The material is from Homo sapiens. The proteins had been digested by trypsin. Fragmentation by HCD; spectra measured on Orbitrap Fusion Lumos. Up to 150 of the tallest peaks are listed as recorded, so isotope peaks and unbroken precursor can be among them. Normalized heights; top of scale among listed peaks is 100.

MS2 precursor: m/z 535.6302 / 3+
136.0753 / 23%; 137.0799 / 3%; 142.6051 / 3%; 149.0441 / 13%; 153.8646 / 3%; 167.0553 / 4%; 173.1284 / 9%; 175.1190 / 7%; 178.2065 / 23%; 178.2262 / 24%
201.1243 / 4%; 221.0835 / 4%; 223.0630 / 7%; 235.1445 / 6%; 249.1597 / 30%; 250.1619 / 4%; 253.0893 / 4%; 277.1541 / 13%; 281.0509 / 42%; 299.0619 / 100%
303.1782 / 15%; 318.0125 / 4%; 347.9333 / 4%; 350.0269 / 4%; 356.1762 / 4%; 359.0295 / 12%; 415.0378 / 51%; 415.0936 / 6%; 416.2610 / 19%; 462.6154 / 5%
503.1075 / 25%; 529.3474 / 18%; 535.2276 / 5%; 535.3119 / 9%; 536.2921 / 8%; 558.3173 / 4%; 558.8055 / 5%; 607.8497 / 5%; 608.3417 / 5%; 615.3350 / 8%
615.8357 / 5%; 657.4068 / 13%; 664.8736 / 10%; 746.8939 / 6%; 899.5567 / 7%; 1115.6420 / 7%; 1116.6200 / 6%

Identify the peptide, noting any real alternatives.
LYVNSEK[+114.0429]QLIQR [0.99]

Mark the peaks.
175.1190 = y1; 303.1782 = y2; 416.2610 = y3; 529.3474 = y4; 657.4068 = y5; 899.5567 = y6; 1115.6420 = y8; 558.3173 = y8 2+; 615.3350 = y9 2+; 664.8736 = y10 2+; 277.1541 = b2; 249.1597 = a2; 136.0753 = imm. Y; 137.0799 = imm. Y isotope; 250.1619 = a2 isotope; 615.8357 = y9 2+ isotope

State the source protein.
GTPase-activating protein and VPS9 domain-containing protein 1 (GAPVD1, Q14C86), residues 18 to 29.

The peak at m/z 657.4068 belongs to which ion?
m/z 657.4068 is identified as y5, representing the last 5 residues (QLIQR), charge 1+.